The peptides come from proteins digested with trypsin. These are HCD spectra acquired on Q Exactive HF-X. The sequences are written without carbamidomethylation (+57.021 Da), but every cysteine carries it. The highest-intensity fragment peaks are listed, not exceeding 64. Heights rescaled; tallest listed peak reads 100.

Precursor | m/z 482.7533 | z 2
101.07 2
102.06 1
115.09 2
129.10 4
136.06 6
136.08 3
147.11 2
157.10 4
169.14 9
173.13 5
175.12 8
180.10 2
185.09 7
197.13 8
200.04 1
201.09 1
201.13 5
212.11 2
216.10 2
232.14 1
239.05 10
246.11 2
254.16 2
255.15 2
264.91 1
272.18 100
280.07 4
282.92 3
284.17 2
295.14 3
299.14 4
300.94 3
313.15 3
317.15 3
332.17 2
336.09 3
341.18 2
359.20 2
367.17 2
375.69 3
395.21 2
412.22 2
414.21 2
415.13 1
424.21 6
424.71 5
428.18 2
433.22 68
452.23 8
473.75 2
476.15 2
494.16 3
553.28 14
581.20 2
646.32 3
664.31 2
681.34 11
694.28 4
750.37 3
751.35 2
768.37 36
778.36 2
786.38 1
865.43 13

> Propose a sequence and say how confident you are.
VPSQTGGYR
Chance of being right: 99%

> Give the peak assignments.
101.07  imm Q
136.08  imm Y
157.10  internal PS-CO
169.14  a(2)
175.12  y(1)
185.09  internal PS
197.13  b(2)
216.10  internal SQ
284.17  b(3)
295.14  internal PSQ-H2O
299.14  internal SQT-H2O
313.15  internal PSQ
317.15  internal SQT
332.17  y(6)-H2O(2+)
375.69  y(7)-H2O(2+)
395.21  y(3)
412.22  b(4)
414.21  internal PSQT
424.21  y(8)-H2O(2+)
424.71  y(8)-NH3(2+)
433.22  y(8)(2+)
452.23  y(4)
473.75  p-H2O(2+)
553.28  y(5)
664.31  y(6)-NH3
681.34  y(6)
750.37  y(7)-H2O
751.35  y(7)-NH3
768.37  y(7)
865.43  y(8)

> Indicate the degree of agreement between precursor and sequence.
Theory gives m/z 482.7460; the error is then +15.2 ppm.